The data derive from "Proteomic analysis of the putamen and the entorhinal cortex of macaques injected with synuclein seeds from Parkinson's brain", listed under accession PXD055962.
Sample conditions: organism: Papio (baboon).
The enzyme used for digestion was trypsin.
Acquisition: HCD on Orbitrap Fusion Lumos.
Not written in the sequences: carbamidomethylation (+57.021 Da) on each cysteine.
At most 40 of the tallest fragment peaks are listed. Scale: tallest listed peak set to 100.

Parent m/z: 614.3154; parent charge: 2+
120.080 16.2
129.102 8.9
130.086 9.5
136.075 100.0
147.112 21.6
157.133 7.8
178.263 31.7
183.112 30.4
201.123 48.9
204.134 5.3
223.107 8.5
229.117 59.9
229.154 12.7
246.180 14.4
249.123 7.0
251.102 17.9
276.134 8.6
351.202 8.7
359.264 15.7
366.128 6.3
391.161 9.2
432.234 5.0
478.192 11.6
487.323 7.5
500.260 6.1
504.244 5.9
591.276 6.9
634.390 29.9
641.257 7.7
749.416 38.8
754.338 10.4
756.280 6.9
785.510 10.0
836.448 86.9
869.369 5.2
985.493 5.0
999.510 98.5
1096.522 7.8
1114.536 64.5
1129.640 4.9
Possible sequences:
1. LDYSDFQIVK [confident]
PTMs: none
Chemical formula: C57H86N12O18
Monoisotopic mass: 1226.6183 Da
Precursor mass error: -1.7 ppm
Intensity explained: 83%
Cleavages seen: 9 of 9
Neutral mass: 1226.616 Da
Assignments:
m/z 136.075: imm. Y
m/z 999.510: y8
m/z 836.448: y7
m/z 1114.536: y9
m/z 229.117: b2
m/z 201.123: a2
m/z 749.416: y6
m/z 634.390: y5
m/z 147.112: y1
m/z 251.102: internal YS
m/z 120.080: imm. F
m/z 359.264: y3
m/z 246.180: y2
m/z 229.154: y2-NH3
m/z 478.192: internal SDFQ
m/z 130.086: y1-NH3
m/z 391.161: internal DFQ
m/z 129.102: y1-H2O
m/z 276.134: internal FQ
m/z 223.107: internal YS-CO
m/z 1096.522: y9-H2O
m/z 487.323: y4
m/z 366.128: internal DYS
m/z 500.260: y8 2+
m/z 504.244: internal DFQI
m/z 869.369: b7